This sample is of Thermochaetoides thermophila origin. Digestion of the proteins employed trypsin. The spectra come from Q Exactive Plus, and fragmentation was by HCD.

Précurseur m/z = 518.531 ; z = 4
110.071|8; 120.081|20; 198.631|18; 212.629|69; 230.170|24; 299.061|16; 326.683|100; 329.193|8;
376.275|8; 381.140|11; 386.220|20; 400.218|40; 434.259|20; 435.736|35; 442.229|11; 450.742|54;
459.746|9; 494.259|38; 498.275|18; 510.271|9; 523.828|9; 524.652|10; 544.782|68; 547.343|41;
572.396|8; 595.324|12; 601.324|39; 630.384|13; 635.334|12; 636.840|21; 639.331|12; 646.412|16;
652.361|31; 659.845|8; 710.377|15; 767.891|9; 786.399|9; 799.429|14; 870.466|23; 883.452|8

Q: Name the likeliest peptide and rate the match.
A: (tmt)-H(cam)IDFALTSPFGGGRPGR (prob. 85%)

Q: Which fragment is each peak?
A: b3(2+) (326.68); b1(2+) (212.63); y11(2+) (544.78); y9(2+) (450.74); b4(2+) (400.22); y12(2+) (601.32); y10(2+) (494.26); b5(2+) (435.74); b3 (652.36); intact tag (230.17); b5 (870.47); y13(2+) (636.84); F immonium (120.08); y14(2+) (710.38); b4 (799.43); y7-NH3 (639.33); y9-NH3(2+) (442.23); y15(2+) (767.89); y8-NH3 (786.40); y3 (329.19); H immonium (110.07); y9-NH3 (883.45)